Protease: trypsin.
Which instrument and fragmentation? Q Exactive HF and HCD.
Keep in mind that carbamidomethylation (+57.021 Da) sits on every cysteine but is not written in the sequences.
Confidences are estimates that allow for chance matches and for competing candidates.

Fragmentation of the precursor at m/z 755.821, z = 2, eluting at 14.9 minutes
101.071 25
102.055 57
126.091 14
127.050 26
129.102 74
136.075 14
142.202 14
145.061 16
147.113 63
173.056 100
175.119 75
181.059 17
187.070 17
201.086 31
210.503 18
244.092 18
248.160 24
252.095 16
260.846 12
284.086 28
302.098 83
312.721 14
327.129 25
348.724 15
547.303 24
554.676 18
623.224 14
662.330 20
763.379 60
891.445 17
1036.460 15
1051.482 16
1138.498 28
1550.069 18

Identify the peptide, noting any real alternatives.
GDEASCQTDADLTK [near certain]

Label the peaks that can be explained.
y1 147.11 | y2 248.16 | y5 547.30 | y6 662.33 | y7 763.38 | y8 891.45 | y9 1051.48 | y10 1138.50 | b2 173.06 | b3 302.10 | y1-18 129.10 | b3-18 284.09 | a2 145.06 | int(DA) 187.07 | int(EA) 201.09 | imm(Q) 101.07 | imm(E) 102.06

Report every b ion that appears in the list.
b2 and b3.

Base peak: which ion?
That peak, m/z 173.056, is b2: the first 2 residues (GD), charge 1+.

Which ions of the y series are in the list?
y1, y2, y5, y6, y7, y8, y9 and y10.

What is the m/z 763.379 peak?
Identity of m/z 763.379: y7 - the last 7 residues (TDADLTK), charge 1+.